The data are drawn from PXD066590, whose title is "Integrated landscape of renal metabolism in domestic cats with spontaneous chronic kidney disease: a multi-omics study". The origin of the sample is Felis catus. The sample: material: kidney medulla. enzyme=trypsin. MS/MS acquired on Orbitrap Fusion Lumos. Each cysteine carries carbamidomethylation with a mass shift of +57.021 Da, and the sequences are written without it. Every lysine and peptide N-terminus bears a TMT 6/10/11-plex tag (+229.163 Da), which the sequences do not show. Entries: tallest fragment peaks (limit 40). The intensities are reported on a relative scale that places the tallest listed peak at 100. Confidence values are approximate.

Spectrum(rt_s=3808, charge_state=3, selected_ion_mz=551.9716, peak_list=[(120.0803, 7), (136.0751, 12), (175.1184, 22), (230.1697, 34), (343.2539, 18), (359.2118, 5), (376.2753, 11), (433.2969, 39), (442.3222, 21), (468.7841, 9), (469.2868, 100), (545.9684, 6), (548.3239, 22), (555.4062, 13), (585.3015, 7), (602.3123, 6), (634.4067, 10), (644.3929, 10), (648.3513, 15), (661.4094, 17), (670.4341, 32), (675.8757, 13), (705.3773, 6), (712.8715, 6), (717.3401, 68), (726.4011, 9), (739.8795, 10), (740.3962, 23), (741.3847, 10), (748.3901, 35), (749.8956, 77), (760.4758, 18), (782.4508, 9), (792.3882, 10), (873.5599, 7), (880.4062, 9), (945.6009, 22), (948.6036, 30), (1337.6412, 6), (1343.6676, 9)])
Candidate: EGWDYLKER, probability 0.99
PTMs: only the fixed ones
Formula: C70[13C]8H118N16[15N]2O21
Share of listed intensity explained: 42%
Bond coverage: 6 of 8
Measured neutral mass: 1652.893 Da
Order not shown by the fragments: G2-W3, L6-K7
Peak assignments: Imm-Y at 136.08 | y1 at 175.12 | tag ion at 230.17 | b1 at 359.21 | y5++ at 469.29 | precursor-H2O+++ at 545.97 | b3 at 602.31 | int YLK at 634.41 | y3-NH3 at 644.39 | y8++ at 648.35 | b7++ at 675.88 | b4 at 717.34 | b8++ at 740.40 | b5 at 880.41